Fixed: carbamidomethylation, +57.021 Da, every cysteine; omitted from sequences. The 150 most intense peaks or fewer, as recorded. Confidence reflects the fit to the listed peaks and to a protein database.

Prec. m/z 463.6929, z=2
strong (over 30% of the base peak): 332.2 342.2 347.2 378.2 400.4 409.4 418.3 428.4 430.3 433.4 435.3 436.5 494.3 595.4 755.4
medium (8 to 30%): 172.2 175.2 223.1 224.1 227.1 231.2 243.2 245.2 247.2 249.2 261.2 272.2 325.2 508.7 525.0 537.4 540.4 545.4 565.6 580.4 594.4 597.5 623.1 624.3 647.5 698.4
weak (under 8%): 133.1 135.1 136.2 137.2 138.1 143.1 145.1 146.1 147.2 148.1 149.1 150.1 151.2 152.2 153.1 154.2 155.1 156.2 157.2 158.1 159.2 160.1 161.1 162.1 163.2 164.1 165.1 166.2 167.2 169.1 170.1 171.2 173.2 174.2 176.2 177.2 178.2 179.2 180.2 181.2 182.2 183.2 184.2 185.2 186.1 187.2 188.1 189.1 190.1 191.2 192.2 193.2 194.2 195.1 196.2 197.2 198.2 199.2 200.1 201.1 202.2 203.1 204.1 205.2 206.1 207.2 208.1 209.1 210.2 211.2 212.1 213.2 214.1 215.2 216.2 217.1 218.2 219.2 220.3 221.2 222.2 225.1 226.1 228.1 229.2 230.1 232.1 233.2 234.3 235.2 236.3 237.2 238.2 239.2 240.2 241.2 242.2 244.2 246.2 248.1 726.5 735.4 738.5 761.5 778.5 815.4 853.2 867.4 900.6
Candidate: GNCTFGDR
Posterior probability: 0.98
Formula: C36H55N13O14S | Monoisotopic mass: 925.3712 Da | Precursor mass error: +0.0 ppm | Share of listed intensity explained: 29% | Backbone bonds with an ion: 6 of 7 | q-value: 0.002 | Order not shown by the fragments: G6-D7
Labelled peaks:
  175.2 y1
  347.2 y3
  494.3 y4
  595.4 y5
  755.4 y6
  378.2 y6^2
  435.3 y7^2
  172.2 b2
  332.2 b3
  580.4 b5
  157.2 y1-18
  272.2 y2-18
  154.2 b2-18
  155.1 b2-17

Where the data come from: The sample was obtained from Arabidopsis thaliana. The digest was prepared with trypsin. MS instrument: LTQ Orbitrap Velos. MS2 resolution: low (0.5 m/z tolerance).